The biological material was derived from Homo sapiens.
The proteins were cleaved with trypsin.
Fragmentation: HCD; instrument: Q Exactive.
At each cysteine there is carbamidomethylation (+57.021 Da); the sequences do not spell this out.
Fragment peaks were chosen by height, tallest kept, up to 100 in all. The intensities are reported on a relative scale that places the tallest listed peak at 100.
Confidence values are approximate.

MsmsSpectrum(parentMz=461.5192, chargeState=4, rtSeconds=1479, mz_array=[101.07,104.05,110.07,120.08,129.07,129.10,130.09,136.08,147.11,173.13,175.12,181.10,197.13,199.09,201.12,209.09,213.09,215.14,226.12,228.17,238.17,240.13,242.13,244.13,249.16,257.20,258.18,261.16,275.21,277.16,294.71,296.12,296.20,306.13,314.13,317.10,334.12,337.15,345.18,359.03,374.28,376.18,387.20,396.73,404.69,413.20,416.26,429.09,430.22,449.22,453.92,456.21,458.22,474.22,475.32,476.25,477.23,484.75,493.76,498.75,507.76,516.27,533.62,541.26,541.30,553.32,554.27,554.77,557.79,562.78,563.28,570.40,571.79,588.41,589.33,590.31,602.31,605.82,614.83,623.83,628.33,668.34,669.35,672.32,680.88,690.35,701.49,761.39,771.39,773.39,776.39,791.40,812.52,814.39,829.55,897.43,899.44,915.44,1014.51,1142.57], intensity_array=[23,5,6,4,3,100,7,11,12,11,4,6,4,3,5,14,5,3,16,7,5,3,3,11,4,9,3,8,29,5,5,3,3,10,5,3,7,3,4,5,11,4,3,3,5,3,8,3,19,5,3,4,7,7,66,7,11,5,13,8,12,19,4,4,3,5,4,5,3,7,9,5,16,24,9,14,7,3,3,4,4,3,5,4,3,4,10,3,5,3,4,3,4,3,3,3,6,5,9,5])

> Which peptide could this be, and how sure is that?
DKTEKPDTVQLLTVKK
P(correct): 0.99

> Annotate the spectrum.
147.11 y(1); 275.21 y(2); 374.28 y(3); 475.32 y(4); 238.17 y(4)(2+); 588.41 y(5); 294.71 y(5)(2+); 701.49 y(6); 829.55 y(7); 244.13 b(2); 345.18 b(3); 474.22 b(4); 602.31 b(5); 814.39 b(7); 915.44 b(8); 458.22 b(8)(2+); 1014.51 b(9); 507.76 b(9)(2+); 1142.57 b(10); 571.79 b(10)(2+); 628.33 b(11)(2+); 129.10 y(1)-18; 130.09 y(1)-17; 257.20 y(2)-18; 258.18 y(2)-17; 570.40 y(5)-18; 812.52 y(7)-17; 226.12 b(2)-18; 456.21 b(4)-18; 897.43 b(8)-18; 449.22 b(8)-18(2+); 498.75 b(9)-18(2+); 562.78 b(10)-18(2+); 563.28 b(10)-17(2+); 296.12 internal-PDT-18; 314.13 internal-PDT; 413.20 internal-PDTV; 541.26 internal-PDTVQ; 101.07 imm Q

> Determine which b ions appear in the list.
b2, b3, b4, b5, b7, b8, b9, b10 and b11.

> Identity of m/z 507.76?
That peak, m/z 507.76, is b(9)(2+): the first 9 residues (DKTEKPDTV), charge 2+.

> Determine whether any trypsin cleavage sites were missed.
Missed sites: 2, after K2 and K15.

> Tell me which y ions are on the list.
y1, y2, y3, y4, y5, y6 and y7.